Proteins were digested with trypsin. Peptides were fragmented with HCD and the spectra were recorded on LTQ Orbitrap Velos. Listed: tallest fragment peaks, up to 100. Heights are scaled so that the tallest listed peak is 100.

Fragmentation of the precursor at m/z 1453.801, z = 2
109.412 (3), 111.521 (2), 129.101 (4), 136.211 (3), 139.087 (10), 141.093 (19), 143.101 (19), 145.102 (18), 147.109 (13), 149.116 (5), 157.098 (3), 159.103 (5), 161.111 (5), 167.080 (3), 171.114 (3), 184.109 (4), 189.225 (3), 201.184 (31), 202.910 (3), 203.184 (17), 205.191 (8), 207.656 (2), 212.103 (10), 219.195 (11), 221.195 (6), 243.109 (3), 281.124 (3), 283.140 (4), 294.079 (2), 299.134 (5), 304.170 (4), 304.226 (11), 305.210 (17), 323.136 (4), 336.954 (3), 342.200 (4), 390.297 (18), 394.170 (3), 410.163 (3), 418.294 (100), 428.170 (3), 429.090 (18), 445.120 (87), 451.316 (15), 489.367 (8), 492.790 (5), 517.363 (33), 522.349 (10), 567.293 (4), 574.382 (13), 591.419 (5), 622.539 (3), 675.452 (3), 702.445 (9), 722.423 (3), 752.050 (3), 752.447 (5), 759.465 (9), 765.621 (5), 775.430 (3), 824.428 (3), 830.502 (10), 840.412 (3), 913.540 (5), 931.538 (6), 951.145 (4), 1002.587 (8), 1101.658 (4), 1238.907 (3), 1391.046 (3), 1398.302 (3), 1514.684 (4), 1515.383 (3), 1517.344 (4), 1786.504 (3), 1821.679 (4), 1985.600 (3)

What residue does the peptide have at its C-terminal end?
Lysine (K).

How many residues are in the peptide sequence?
23 residues.

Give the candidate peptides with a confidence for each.
* (itraq8)-LVGQGATAVLLDVPNSEGETEAK(itraq8)	0.99

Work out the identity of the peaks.
243.109 -> internal GQG, 281.124 -> internal PNS-H2O, 299.134 -> internal PNS, 305.210 -> whole tag, 342.200 -> internal LLD, 390.297 -> a1+, 418.294 -> b1+, 428.170 -> internal PNSE, 451.316 -> y1+, 489.367 -> a2+, 517.363 -> b2+, 522.349 -> y2+, 574.382 -> b3+, 702.445 -> b4+, 752.447 -> y4+, 759.465 -> b5+, 830.502 -> b6+, 913.540 -> b7-H2O+, 931.538 -> b7+, 1002.587 -> b8+, 1101.658 -> b9+

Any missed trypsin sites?
No, none.

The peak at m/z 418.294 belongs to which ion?
Assignment for m/z 418.294: b1+, i.e. the first residue (L), charge 1+.